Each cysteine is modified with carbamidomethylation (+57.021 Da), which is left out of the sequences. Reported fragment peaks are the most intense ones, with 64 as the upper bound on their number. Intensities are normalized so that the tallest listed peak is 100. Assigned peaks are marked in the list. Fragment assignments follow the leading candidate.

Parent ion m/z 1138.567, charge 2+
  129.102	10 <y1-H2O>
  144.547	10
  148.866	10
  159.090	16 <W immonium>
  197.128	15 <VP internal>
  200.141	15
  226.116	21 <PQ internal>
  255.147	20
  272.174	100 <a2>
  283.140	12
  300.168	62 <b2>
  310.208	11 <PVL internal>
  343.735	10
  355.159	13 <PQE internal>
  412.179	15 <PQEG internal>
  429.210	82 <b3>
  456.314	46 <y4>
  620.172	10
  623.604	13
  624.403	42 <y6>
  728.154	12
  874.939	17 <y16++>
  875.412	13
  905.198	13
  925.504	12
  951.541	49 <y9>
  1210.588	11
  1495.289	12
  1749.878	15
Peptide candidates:
  WIEVPQEGQEEPETPAPVLK (90%)
Modifications: none; Formula: C103H158N24O34; Backbone bonds with an ion: 6 of 19; Source protein: Conserved hypothetical membrane protein (SCO3967, Q93J39); Organism: Streptomyces coelicolor; Observed mass: 2275.119 Da

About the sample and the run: The origin of the sample is Streptomyces coelicolor A3(2). The study tests whether the antibiotic-responsive transcription factor WblC (WhiB7) changes the protein composition of ribosomes during tetracycline stress in Streptomyces coelicolor. 70S ribosome fractions from untreated wild type, tetracycline-treated wild type and tetracycline-treated ΔwblC cells were compared by label-free quantitative proteomics. Sample details: strain: A3(2); material: 70S ribosome fraction; genotype: wild type; treatment: untreated. The proteins were cleaved with trypsin. Instrument: Q Exactive; fragmentation: HCD.